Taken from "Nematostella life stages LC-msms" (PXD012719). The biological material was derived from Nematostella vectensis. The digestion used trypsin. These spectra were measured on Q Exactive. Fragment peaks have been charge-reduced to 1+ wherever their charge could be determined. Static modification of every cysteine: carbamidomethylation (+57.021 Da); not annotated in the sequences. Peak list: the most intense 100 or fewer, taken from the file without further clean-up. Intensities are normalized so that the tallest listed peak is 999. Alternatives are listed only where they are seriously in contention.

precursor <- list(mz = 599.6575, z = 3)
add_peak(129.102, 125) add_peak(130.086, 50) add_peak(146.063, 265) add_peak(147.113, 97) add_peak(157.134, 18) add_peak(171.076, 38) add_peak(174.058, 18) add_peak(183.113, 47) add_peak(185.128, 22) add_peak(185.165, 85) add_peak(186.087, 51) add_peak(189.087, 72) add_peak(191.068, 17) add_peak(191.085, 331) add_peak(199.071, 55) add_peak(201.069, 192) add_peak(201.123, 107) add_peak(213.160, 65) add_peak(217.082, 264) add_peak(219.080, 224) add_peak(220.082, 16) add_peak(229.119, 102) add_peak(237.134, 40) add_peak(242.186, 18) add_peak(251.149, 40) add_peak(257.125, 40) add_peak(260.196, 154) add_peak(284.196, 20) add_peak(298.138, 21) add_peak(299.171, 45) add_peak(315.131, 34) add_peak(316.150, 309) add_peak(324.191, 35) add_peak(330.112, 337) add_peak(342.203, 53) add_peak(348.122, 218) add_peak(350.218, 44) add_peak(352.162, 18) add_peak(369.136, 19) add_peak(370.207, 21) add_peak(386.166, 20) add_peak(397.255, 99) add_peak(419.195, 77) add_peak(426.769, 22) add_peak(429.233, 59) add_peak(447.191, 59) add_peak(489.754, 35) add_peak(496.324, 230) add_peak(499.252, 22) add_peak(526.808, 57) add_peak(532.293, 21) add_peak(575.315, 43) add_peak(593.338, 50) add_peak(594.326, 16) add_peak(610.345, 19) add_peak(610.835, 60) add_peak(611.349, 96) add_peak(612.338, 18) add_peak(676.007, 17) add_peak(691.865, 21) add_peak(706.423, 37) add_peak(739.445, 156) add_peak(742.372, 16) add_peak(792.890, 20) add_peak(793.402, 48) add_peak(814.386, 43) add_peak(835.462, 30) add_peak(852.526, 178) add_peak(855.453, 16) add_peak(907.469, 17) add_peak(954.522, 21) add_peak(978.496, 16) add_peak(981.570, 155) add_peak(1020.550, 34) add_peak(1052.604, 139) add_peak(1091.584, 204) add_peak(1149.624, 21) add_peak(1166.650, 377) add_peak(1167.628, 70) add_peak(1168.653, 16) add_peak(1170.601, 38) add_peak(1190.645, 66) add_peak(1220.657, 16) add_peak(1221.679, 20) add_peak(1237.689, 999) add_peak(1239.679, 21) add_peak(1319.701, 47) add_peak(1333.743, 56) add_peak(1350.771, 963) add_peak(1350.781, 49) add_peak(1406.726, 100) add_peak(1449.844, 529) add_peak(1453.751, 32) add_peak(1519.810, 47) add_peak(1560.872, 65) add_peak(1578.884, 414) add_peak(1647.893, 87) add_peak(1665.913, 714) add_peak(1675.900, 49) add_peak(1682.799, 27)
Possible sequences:
- MSEVIANAEIKDVHIK, firm, 99%
Modified residues: none
Molecular formula: C78H133N21O25S
Theoretical neutral mass: 1795.9502 Da
Source protein: EF-hand domain-containing protein (NEMVEDRAFT_v1g247152, A7SSK5)
Residues: 34-49
Taxon: Nematostella vectensis
Observed mass: 1795.951 Da
Order not shown by the fragments: none
Ion assignments:
  147.11 y1
  260.20 y2
  397.26 y3
  496.32 y4
  611.35 y5
  739.45 y6
  852.53 y7
  426.77 y7^2
  981.57 y8
  1052.60 y9
  526.81 y9^2
  1166.65 y10
  1237.69 y11
  1350.77 y12
  1449.84 y13
  1578.88 y14
  1665.91 y15
  219.08 b2
  348.12 b3
  447.19 b4
  129.10 y1-H2O
  130.09 y1-NH3
  242.19 y2-H2O
  593.34 y5-H2O
  594.33 y5-NH3
  1149.62 y10-NH3
  575.32 y10-NH3^2
  1220.66 y11-NH3
  610.35 y11-H2O^2
  610.84 y11-NH3^2
  1333.74 y12-NH3
  1560.87 y14-H2O
  1647.89 y15-H2O
  201.07 b2-H2O
  330.11 b3-H2O
  191.09 a2
  419.20 a4
  157.13 IA-CO internal
  185.13 IA internal
  185.17 VI-CO internal
  186.09 AN internal
  189.09 SE-CO internal
  199.07 SE-H2O internal
  201.12 EV-CO internal
  213.16 VI internal
  217.08 SE internal
  229.12 EV internal
  237.13 VH internal
  251.15 HI internal
  257.13 ANA internal
  284.20 VIA internal
  298.14 SEV-H2O internal
  299.17 IAN internal
  315.13 NAE internal
  316.15 SEV internal
  324.19 EVI-H2O internal
  342.20 EVI internal
  350.22 VHI internal
  352.16 DVH internal
  370.21 IANA internal
  386.17 ANAE internal
  429.23 SEVI internal
  220.08 b2 M+1